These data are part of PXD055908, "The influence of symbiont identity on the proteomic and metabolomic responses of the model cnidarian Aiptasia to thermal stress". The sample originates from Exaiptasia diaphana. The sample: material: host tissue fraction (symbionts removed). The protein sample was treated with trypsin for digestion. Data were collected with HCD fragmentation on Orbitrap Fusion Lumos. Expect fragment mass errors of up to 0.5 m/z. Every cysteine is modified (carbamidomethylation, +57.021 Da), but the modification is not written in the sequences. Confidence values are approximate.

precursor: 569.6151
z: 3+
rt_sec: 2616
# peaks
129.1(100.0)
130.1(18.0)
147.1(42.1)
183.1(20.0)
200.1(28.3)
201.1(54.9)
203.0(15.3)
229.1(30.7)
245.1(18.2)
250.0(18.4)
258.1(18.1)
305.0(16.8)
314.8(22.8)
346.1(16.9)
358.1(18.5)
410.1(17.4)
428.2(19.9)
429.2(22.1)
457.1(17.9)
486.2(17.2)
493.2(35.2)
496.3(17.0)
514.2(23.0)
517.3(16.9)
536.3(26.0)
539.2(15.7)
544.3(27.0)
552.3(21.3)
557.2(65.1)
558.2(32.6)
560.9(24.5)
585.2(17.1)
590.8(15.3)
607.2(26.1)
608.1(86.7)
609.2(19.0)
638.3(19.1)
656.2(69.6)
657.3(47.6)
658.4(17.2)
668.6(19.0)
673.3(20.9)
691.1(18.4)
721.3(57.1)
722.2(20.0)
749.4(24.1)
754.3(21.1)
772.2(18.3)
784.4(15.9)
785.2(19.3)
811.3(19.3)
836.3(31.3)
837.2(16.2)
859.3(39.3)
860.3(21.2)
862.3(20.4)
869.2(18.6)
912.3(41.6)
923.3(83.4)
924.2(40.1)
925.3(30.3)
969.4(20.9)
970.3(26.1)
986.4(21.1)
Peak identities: 147.1 = y1, 346.1 = y3, 493.2 = y4, 608.1 = y5, 721.3 = y6, 836.3 = y7, 923.3 = y8, 754.3 = y13++, 200.1 = b2, 428.2 = b4, 557.2 = b5, 656.2 = b6, 784.4 = b7, 986.4 = b9, 129.1 = y1-H2O, 258.1 = y2-NH3, 183.1 = b2-NH3, 539.2 = b5-H2O, 638.3 = b6-H2O, 609.2 = y5 M+1, 722.2 = y6 M+1, 837.2 = y7 M+1, 924.2 = y8 M+1
Putative IDs: {"AKLDEVQSDLDM[+15.9949]AQK": "99%"}
Molecular formula: C70H119N19O28S
Precursor error: +2.5 ppm
Precursor neutral mass: 1705.823 Da
Order not shown by the fragments: A1-K2, L3-D4, A13-Q14